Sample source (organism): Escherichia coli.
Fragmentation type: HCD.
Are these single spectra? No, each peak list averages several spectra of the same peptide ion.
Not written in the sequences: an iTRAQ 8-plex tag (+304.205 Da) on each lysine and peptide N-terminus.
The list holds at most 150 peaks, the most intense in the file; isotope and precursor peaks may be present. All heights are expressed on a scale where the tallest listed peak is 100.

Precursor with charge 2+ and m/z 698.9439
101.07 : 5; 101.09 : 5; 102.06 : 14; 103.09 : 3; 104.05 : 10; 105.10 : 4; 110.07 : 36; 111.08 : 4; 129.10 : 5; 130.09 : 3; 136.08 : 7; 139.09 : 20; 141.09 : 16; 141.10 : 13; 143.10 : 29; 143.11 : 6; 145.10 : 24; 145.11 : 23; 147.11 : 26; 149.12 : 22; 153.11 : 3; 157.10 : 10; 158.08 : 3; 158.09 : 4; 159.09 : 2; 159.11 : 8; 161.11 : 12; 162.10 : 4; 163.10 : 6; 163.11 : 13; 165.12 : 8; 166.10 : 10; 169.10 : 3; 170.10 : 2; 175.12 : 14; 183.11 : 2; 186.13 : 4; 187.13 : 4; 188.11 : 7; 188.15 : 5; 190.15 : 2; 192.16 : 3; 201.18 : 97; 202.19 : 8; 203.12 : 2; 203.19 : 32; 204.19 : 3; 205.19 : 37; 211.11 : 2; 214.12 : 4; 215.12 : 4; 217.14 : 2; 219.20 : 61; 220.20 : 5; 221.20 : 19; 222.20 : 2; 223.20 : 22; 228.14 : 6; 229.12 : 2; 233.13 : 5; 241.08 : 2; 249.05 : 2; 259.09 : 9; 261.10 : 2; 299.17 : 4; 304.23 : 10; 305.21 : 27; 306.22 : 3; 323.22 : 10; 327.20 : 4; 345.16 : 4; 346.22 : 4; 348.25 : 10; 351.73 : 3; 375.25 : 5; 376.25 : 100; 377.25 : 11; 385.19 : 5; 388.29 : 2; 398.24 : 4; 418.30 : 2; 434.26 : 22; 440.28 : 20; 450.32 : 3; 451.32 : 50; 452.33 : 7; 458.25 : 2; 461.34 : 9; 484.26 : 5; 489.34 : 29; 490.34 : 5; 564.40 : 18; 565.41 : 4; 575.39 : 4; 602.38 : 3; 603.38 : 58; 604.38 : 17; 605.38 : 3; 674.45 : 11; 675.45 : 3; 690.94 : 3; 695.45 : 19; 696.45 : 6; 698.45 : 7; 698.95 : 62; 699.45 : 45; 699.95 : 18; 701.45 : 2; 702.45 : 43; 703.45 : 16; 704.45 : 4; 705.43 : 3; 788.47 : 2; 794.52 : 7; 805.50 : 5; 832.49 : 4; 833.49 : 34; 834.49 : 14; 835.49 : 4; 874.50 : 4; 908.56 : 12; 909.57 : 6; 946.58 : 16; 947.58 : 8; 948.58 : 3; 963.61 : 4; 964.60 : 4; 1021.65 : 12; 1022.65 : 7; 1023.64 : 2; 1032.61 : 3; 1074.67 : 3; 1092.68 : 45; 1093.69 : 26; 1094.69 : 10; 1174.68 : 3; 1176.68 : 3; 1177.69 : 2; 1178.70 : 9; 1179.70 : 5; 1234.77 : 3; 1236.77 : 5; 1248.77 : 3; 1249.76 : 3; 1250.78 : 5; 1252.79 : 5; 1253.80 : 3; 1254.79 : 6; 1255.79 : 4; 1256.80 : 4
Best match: ALNVMLK
Reliability: 99%
Elemental formula: C49[13C]14H113N15[15N]2O15S; Monoisotopic mass: 1395.8733 Da; Matched intensity: 42%; Bonds covered: 6 of 6; Source protein: Pyruvate dehydrogenase E1 component (aceE, P0AFG8); Position in protein: 502-508; Protein's organism: Escherichia coli; Order taken from the database: none
Fragment annotation: 376.25 -> b1 | 698.95 -> precursor²⁺ | 603.38 -> b3 | 451.32 -> y1 | 699.45 -> precursor²⁺+i | 702.45 -> b4 | 833.49 -> b5 | 489.34 -> b2 | 305.21 -> intact tag | 695.45 -> y3 | 564.40 -> y2 | 699.95 -> precursor²⁺+2i | 604.38 -> b3+i | 946.58 -> b6 | 703.45 -> b4+i | 834.49 -> b5+i | 908.56 -> y5 | 1021.65 -> y6 | 377.25 -> b1+i | 674.45 -> a4 | 348.25 -> a1 | 104.05 -> imm M | 461.34 -> a2 | 947.58 -> b6+i | 794.52 -> y4 | 452.33 -> y1+i | 1022.65 -> y6+i | 909.57 -> y5+i | 696.45 -> y3+i | 490.34 -> b2+i | 805.50 -> a5 | 327.20 -> internal-LNV | 575.39 -> a3 | 565.41 -> y2+i | 704.45 -> b4+2i | 345.16 -> internal-NVM | 835.49 -> b5+2i | 605.38 -> b3+2i | 675.45 -> a4+i | 306.22 -> intact tag+i | 948.58 -> b6+2i | 1023.64 -> y6+2i | 458.25 -> internal-LNVM